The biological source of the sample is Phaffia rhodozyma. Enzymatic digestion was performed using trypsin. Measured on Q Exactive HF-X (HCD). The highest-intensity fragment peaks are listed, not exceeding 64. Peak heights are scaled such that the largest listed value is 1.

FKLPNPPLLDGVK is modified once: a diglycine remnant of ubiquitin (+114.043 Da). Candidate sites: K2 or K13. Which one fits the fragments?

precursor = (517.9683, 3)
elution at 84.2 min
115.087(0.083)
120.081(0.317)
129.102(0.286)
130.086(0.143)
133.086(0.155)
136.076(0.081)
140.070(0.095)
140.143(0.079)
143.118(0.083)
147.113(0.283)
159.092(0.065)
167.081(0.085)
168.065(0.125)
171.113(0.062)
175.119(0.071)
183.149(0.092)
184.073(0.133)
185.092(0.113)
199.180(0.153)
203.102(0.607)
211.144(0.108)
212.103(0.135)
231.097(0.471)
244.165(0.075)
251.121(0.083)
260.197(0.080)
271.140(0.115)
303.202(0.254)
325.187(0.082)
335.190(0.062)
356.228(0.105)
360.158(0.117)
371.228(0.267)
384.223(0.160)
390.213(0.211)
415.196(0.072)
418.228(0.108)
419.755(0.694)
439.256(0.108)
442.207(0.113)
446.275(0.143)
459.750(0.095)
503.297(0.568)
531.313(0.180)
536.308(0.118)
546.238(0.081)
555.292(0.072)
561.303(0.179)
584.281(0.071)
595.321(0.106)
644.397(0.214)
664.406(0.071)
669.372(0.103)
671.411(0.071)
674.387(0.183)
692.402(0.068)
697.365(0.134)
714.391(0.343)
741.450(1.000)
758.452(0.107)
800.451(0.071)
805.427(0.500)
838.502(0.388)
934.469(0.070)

Site assignment: K2 (FK[+114.0429]LPNPPLLDGVK). Modification at K2 explains y(8)^2 at 419.755, b(3) at 503.297 and y(7) at 741.450; modification at K13 does not.

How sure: 0.99
Peak assignments: 120.08 -> F immonium; 129.10 -> y(1)-H2O; 130.09 -> y(1)-NH3; 147.11 -> y(1); 183.15 -> int(LP-CO); 211.14 -> int(LP); 212.10 -> int(PN); 303.20 -> y(3); 325.19 -> int(LPN); 356.23 -> int(K[+114.0429]L); 371.23 -> y(7)^2; 390.21 -> b(2); 418.23 -> y(4); 419.76 -> y(8)^2; 439.26 -> int(PLLD); 503.30 -> b(3); 531.31 -> y(5); 536.31 -> int(PPLLD); 644.40 -> y(6); 697.37 -> b(5)-NH3; 714.39 -> b(5); 741.45 -> y(7); 838.50 -> y(8)